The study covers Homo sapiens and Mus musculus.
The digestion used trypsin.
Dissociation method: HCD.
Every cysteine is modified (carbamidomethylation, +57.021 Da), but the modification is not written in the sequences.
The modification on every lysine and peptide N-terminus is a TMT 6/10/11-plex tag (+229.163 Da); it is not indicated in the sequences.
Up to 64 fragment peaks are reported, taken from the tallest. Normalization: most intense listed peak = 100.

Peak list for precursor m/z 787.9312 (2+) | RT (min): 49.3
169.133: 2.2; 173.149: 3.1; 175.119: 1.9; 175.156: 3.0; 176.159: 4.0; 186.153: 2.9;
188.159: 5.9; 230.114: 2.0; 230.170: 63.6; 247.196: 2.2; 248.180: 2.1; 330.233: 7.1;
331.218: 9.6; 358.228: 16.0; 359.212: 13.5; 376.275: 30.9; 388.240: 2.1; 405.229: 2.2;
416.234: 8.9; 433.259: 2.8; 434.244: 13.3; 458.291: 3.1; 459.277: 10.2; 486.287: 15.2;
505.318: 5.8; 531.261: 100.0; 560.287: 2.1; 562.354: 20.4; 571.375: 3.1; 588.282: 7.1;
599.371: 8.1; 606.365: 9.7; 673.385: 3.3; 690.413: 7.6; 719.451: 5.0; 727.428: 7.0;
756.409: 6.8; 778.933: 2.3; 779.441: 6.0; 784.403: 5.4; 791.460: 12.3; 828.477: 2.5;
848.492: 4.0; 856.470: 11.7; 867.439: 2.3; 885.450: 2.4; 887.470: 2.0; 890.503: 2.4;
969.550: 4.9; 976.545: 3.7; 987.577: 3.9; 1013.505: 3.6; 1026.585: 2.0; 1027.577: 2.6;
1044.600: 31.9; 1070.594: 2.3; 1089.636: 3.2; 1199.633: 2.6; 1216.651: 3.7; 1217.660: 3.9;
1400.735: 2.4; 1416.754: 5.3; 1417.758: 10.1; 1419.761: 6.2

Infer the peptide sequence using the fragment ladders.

The precursor at m/z 787.9312 with charge 2+ has a neutral mass of 1573.848 Da.

Stepping through the y ions from the C-terminus, beginning from water plus a proton (19.018):
y1 376.275: +357.257 = K(+229.16)
y2 562.354: +186.079 = W
y3 690.413: +128.059 = Q
y4 791.460: +101.047 = T
y6 987.577: +196.117 = a gap that fits P + V (order open)
y7 1044.600: +57.023 = G
y9 1216.651: +172.051 = a gap that fits D + G (order open)
Difference between MH+ and the last y ion: 358.20 = E with the terminal +229.16

From a start of one proton (1.007), the b ions read from the N-terminal end:
b1 359.212: +358.205 = E with the terminal +229.16
b2 416.234: +57.022 = G
b3 531.261: +115.027 = a gap consistent with D
b4 588.282: +57.021 = G
b6 784.403: +196.121 = a gap that fits P + V (order open)
b7 885.450: +101.047 = T
b8 1013.505: +128.055 = Q
Remainder from the last b ion to MH+ minus water: 543.34 = a gap that fits K(+229.16) + W (order open)

What the steps support is EG<gap 115.027>G<gap 196.121>TQWK; they leave the rest open.

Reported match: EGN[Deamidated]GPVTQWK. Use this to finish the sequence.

Gap 115.027 -> N[Deamidated] (115.027)
Gap 196.121 -> PV (196.121)
Calculated mass 1573.851 Da; observed 1573.848 Da.

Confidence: confident
Ion assignments: int TQ (230.114); tag ion (230.170); a(1) (331.218); b(1) (359.212); y(1) (376.275); a(2) (388.240); b(2) (416.234); b(3) (531.261); a(4) (560.287); y(2) (562.354); b(4) (588.282); y(3)-NH3 (673.385); y(3) (690.413); a(6) (756.409); p-H2O^2 (778.933); b(6) (784.403); y(4) (791.460); b(7)-H2O (867.439); b(7) (885.450); y(6) (987.577); b(8) (1013.505); y(7)-H2O (1026.585); y(7)-NH3 (1027.577); y(7) (1044.600); y(9)-NH3 (1199.633); y(9) (1216.651); y(9)+i (1217.660)